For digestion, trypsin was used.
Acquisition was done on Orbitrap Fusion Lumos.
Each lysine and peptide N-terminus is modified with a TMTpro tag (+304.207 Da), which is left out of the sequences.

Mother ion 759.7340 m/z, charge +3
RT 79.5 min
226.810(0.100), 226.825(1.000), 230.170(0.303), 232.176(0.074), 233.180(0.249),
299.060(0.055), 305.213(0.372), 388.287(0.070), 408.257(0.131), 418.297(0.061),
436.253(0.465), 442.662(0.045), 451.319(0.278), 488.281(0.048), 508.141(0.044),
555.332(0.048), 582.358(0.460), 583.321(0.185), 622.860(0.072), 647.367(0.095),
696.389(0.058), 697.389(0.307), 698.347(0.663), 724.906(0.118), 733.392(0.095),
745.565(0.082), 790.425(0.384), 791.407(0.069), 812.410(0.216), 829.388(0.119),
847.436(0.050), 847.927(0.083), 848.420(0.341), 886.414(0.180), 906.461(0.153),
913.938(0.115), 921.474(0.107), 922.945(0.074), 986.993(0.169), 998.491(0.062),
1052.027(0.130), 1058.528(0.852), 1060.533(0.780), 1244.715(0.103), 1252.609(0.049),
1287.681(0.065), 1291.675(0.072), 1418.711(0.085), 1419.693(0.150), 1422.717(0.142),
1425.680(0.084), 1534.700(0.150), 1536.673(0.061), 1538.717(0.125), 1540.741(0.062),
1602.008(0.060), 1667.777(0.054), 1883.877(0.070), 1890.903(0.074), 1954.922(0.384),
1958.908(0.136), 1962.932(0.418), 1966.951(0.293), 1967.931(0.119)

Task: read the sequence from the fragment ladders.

Converting the precursor at m/z 759.7340 (3+) to neutral mass gives 2276.180 Da.

y series from the C-terminal end, starting value H2O + H+ (19.018):
y1 451.319: +432.301 = K(+304.21)
y2 582.358: +131.039 = M
y3 697.389: +115.031 = D
y4 812.410: +115.021 = D
y5 1244.715: +432.305 = K(+304.21)
The whole peptide (MH+) lies 1032.47 above the last y ion, matching a stretch that the mass alone does not identify

b fragments, read from the N-terminus, starting with one proton (1.007):
b1 436.253: +435.246 = M with the terminal +304.21
b2 583.321: +147.068 = F
b3 698.347: +115.026 = D
b4 829.388: +131.041 = M
b5 886.414: +57.026 = G

Between the cleavages of b 886.414 and y 1244.715, by the precursor mass: 147.07 = F

Peptide match MFDMGFKDDMK; calc. mass 2276.183 Da.

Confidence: 0.99
Marked peaks:
* 305.213 = whole tag
* 408.257 = a(1)+
* 436.253 = b(1)+
* 451.319 = y(1)+
* 555.332 = a(2)+
* 582.358 = y(2)+
* 583.321 = b(2)+
* 622.860 = y(5)++
* 696.389 = y(6)++
* 697.389 = y(3)+
* 698.347 = b(3)+
* 724.906 = y(7)++
* 733.392 = b(7)++
* 790.425 = y(8)++
* 812.410 = y(4)+
* 829.388 = b(4)+
* 848.420 = b(9)++
* 886.414 = b(5)+
* 913.938 = b(10)++
* 921.474 = y(10)++
* 1244.715 = y(5)+